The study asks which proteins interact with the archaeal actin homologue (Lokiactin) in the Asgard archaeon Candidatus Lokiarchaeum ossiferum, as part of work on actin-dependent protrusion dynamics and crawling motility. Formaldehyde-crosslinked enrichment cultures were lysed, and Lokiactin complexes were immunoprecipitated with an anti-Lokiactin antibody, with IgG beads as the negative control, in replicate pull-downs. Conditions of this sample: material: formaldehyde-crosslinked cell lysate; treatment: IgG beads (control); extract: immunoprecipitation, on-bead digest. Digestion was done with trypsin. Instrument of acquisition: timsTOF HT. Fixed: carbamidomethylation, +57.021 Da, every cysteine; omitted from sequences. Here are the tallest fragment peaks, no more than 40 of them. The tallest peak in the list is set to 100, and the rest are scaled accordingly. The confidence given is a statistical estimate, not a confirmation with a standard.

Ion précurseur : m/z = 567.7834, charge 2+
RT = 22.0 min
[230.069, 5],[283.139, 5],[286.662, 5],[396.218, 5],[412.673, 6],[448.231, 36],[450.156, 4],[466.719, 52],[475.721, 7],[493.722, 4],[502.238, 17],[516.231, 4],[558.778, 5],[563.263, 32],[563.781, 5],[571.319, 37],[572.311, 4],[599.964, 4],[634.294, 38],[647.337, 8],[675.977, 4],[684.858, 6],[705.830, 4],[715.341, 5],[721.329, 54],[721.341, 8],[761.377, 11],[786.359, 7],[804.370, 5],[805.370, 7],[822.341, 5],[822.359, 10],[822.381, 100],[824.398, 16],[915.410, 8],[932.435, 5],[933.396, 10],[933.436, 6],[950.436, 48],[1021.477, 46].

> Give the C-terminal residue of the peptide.
Arginine (R).

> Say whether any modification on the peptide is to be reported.
No reportable modification.

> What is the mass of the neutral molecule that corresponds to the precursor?
It is 1133.552 Da, since (m/z − 1.00728) × 2 gives that value.

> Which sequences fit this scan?
IAQTSADLCR
Estimated probability: 99%

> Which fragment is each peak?
448.231 (y3), 563.263 (y4), 634.294 (y5), 721.329 (y6), 822.381 (y7), 950.436 (y8), 475.721 (y8^2), 1021.477 (y9), 572.311 (b6), 804.370 (y7-H2O), 932.435 (y8-H2O), 933.396 (y8-NH3), 466.719 (y8-H2O^2), 502.238 (y9-H2O^2), 396.218 (b4-H2O), 558.778 (prec-H2O^2), 933.436 (y8-H2O+i)

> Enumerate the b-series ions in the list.
b6.

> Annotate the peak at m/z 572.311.
The peak at m/z 572.311 belongs to b6, i.e. the first 6 residues (IAQTSA), charge 1+.